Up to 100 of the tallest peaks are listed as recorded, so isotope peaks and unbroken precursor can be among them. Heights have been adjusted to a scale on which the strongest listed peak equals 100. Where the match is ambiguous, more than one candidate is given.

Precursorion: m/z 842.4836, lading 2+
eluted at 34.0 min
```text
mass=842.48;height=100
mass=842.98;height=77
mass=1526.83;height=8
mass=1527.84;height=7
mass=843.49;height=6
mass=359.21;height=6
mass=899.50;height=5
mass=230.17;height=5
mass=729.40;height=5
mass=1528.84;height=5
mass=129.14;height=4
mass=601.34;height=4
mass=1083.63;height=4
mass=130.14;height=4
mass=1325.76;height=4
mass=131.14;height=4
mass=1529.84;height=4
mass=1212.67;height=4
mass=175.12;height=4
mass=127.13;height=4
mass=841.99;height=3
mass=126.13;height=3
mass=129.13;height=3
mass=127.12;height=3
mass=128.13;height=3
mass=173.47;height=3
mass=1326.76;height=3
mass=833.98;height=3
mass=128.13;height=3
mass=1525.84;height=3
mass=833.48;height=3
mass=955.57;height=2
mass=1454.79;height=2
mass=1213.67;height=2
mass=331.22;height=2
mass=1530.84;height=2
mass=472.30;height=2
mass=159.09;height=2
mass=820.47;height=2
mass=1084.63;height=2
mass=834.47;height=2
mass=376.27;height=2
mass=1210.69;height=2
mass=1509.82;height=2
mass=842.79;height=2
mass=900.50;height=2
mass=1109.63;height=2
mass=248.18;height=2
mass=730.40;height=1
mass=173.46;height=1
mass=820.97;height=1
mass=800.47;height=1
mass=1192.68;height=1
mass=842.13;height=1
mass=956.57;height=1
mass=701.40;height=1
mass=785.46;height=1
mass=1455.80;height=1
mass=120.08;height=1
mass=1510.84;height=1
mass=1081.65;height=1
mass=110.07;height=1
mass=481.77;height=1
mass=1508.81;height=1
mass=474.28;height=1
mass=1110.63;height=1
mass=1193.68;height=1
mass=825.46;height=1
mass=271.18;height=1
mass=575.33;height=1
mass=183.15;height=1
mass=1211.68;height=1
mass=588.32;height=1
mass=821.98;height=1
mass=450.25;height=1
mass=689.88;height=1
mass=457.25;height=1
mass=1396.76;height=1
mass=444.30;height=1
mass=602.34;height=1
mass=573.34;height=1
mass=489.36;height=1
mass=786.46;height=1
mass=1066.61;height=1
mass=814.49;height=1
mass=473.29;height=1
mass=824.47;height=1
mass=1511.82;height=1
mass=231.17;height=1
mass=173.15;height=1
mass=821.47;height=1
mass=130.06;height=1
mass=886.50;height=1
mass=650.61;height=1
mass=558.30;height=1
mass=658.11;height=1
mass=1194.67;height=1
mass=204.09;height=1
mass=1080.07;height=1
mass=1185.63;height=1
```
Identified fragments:
842.48	parent 2+
842.98	parent 2+ isotope
843.49	parent 2+ 2nd isotope
359.21	b1
899.50	b6
230.17	cleaved tag
729.40	b4
129.14	reporter
601.34	b3
1083.63	y9
130.14	reporter
1325.76	y11
131.14	reporter
1212.67	y10
175.12	y1
127.13	reporter
126.13	reporter
129.13	reporter
127.12	reporter
128.13	reporter
1326.76	y11 isotope
833.98	parent-H2O 2+ isotope
128.13	reporter
833.48	parent-H2O 2+
955.57	y8
1213.67	y10 isotope
331.22	a1
472.30	b2
159.09	W immonium
1084.63	y9 isotope
1210.69	b9
900.50	b6 isotope
1109.63	b8
730.40	b4 isotope
1192.68	b9-H2O
956.57	y8 isotope
701.40	a4
785.46	y6
1081.65	a8
474.28	y3
1110.63	b8 isotope
1193.68	b9-H2O isotope
825.46	b5-NH3
271.18	y2-NH3
575.33	y4
1211.68	b9 isotope
457.25	y3-NH3
1396.76	b10
444.30	a2
602.34	b3 isotope
573.34	a3
786.46	y6 isotope
1066.61	y9-NH3
473.29	b2 isotope
824.47	b5-H2O
231.17	cleaved tag isotope
558.30	y4-NH3
1194.67	b9-H2O 2nd isotope
Proposed sequence: [+229.1629]-ELEQLGPLTWLR
Reliability: confident, 99%
Elemental formula: C75[13C]4H127N18[15N]O21 | Calculated mass: 1682.9558 Da | Mass error: -1.9 ppm | Explained intensity: 82% | Bonds covered: 9 of 11 | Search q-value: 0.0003 | From protein: Sugar phosphate phosphatase (CTHT_0068600, G0SH40) | Location: 92-103 | Observed mass: 1682.953 Da

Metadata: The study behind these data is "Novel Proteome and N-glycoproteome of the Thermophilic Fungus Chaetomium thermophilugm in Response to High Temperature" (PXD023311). Species of origin: Thermochaetoides thermophila. Sample conditions: strain: CGMCC 3.17990; material: mycelium; medium: CCM medium; time: 3 days growth; temperature: 30, 50 and 55 °C mixed in one TMT set; fraction: 13. Cleaved with trypsin. The measurements used Q Exactive Plus as the mass spectrometer and HCD for fragmentation.